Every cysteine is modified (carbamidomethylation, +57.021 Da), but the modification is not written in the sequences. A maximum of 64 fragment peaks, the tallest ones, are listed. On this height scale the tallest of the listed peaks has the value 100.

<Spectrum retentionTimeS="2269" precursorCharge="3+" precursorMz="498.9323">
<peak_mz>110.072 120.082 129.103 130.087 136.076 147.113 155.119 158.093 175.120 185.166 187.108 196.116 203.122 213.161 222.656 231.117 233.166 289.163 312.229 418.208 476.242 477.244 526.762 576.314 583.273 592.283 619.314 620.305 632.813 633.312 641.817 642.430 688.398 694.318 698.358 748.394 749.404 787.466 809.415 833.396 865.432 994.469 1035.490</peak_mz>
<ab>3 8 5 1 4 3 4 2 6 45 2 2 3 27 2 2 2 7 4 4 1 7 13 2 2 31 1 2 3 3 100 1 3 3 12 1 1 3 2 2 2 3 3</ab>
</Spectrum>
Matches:
  VIVMTTRFEEGGR | 99%
Formula: C64H107N19O20S; Monoisotopic mass: 1493.7660 Da; Bond coverage: 9 of 12; Taxon: Homo sapiens; Observed mass: 1493.775 Da
Annotated peaks:
F immonium: 120.082
y1-NH3: 158.093
y1: 175.120
a2: 185.166
int VM-CO: 203.122
b2: 213.161
int VM: 231.117
y3: 289.163
b3: 312.229
y4: 418.208
y8++: 476.242
y9++: 526.762
y10-H2O++: 583.273
y10++: 592.283
y11-H2O++: 632.813
y11-H2O++ isotope: 633.312
y11++: 641.817
y6: 694.318
y12++: 698.358
y7-NH3: 833.396
y9-NH3: 1035.490

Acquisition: Material from Homo sapiens was analysed. The experiment used HCD for fragmentation.